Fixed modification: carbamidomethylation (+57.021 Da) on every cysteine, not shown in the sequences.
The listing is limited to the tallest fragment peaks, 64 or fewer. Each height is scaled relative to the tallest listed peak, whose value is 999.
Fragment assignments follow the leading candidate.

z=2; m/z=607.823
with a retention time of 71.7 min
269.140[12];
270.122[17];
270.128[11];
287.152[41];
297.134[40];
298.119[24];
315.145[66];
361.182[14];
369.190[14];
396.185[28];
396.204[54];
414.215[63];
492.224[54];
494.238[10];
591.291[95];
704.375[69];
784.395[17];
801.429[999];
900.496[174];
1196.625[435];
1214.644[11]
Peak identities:
287.152 → a(2)
297.134 → b(2)-H2O
298.119 → b(2)-NH3
315.145 → b(2)
361.182 → y(3)
396.204 → b(3)-H2O
414.215 → b(3)
492.224 → y(4)
494.238 → b(4)-NH3
591.291 → y(5)
704.375 → y(6)
784.395 → y(7)-NH3
801.429 → y(7)
900.496 → y(8)
Match: QWVPLVMEGR - very strong, 99%
Modifications: none
Monoisotopic mass: 1213.6278 Da
Intensity explained: 77%
Bond coverage: 6 of 9
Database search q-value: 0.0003
Precursor neutral mass: 1213.631 Da

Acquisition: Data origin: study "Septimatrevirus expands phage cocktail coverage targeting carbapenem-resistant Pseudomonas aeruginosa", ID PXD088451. Cleaved with trypsin. Spectra from timsTOF HT.